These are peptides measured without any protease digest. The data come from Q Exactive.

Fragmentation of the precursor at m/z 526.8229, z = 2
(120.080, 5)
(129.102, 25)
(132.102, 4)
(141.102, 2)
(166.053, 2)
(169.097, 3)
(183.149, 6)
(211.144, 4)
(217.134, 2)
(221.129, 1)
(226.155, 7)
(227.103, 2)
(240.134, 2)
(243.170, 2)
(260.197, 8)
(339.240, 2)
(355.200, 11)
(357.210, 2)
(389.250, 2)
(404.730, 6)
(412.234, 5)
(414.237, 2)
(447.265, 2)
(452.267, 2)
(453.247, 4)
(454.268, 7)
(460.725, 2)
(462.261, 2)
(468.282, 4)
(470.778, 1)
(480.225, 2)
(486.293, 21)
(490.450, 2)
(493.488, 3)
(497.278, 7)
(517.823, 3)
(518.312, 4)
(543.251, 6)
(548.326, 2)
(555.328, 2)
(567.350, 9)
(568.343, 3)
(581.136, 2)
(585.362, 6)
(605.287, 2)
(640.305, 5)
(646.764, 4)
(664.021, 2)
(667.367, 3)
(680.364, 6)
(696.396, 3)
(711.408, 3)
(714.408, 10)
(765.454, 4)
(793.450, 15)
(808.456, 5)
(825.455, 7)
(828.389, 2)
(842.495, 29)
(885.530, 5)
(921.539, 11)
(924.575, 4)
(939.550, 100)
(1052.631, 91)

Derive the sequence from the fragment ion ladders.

The neutral mass of the precursor (m/z 526.8229, 2+) is 1051.631 Da.

Take water plus a proton (19.018) as the start and read the y series from the C-terminus:
y1 132.102: +113.084 = L/I
y2 260.197: +128.095 = K
y4 486.293: +226.096 = a mass that would fit E + P
y5 585.362: +99.069 = V
y6 714.408: +129.046 = E
y7 842.495: +128.087 = K
y8 939.550: +97.055 = P
Gap from the last y ion to MH+: 113.09 = L/I

We read the b series from the N-terminus, starting from a proton (1.007):
b2 211.144: +210.137 = a mass that would fit L/I + P
b3 339.240: +128.096 = K
b4 468.282: +129.042 = E
b5 567.350: +99.068 = V
b7 793.450: +226.100 = a mass that would fit E + P
b8 921.539: +128.089 = K
MH+ less water exceeds the last b ion by 113.09, corresponding to L/I

That gives LPKEV[gap 226.100]KL; these steps do not settle the rest. Mass does not tell L from I, so L stands for either.

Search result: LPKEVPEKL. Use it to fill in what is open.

Gap 226.100 -> PE (226.095)
Total: 1051.628 Da calculated, 1051.631 Da from the precursor.

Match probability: 99%
Fragment matches: 132.102 -> y1, 183.149 -> a2, 211.144 -> b2, 226.155 -> int. PK, 227.103 -> int. PE, 243.170 -> y2-NH3, 260.197 -> y2, 339.240 -> b3, 355.200 -> int. PKE, 452.267 -> b8-H2O^2+, 454.268 -> int. PKEV, 468.282 -> b4, 486.293 -> y4, 518.312 -> prec-NH3^2+, 567.350 -> b5, 585.362 -> y5, 680.364 -> int. PKEVPE, 696.396 -> y6-H2O, 714.408 -> y6, 765.454 -> a7, 793.450 -> b7, 842.495 -> y7, 921.539 -> b8, 939.550 -> y8, 1052.631 -> prec